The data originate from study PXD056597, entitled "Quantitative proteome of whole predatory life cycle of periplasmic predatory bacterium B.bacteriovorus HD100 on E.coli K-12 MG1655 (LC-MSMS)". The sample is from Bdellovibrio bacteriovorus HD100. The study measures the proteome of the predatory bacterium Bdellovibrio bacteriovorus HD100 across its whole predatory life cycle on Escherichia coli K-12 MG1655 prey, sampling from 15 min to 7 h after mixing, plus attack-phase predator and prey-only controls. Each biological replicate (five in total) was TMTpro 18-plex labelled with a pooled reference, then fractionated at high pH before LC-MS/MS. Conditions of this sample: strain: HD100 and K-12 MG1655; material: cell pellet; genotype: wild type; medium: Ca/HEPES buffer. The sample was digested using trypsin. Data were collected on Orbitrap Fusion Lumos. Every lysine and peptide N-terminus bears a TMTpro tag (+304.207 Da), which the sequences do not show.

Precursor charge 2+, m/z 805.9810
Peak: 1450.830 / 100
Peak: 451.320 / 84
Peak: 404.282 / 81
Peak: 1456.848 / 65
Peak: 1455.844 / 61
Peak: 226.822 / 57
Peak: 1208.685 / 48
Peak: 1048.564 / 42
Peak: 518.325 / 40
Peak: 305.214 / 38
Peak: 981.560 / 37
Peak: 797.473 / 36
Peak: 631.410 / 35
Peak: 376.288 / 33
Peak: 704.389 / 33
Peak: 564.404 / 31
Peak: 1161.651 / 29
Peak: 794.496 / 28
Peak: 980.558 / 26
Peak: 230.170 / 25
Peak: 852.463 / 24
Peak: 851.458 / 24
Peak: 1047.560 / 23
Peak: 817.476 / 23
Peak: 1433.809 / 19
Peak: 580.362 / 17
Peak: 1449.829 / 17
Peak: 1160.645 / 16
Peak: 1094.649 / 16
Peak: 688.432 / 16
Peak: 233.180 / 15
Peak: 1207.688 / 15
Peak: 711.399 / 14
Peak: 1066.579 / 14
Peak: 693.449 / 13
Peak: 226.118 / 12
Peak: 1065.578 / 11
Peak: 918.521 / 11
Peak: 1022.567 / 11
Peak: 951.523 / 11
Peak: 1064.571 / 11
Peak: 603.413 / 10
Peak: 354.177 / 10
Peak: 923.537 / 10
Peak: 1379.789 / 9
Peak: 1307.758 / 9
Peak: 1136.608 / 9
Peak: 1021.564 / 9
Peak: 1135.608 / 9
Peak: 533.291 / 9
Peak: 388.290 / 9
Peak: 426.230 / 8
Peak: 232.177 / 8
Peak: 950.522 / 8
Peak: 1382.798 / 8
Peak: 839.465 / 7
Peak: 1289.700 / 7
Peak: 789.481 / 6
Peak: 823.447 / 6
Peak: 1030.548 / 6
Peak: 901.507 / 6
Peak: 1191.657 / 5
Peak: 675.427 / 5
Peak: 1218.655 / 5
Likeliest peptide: VNLGETEIK - 99%
Elemental formula: C59[13C]14H125N13[15N]4O22 | Precursor mass error: -3.8 ppm | Bond coverage: 8 of 8
Labelled peaks:
  305.21 whole tag
  376.29 a1
  404.28 b1
  451.32 y1
  518.33 b2
  564.40 y2
  603.41 a3
  631.41 b3
  688.43 b4
  693.45 y3
  789.48 a5
  794.50 y4
  797.47 prec-NH3^2
  817.48 b5
  918.52 b6
  923.54 y5
  980.56 y6
  1030.55 b7-NH3
  1047.56 b7
  1160.65 b8
  1207.69 y8
Further peaks fit a co-eluting peptide: VDGQFVANPTPQQM(+15.99)EK (3+), giving y2 580.36, b4 704.39, b5 851.46, b6 950.52, b7 1021.56, b8 1135.61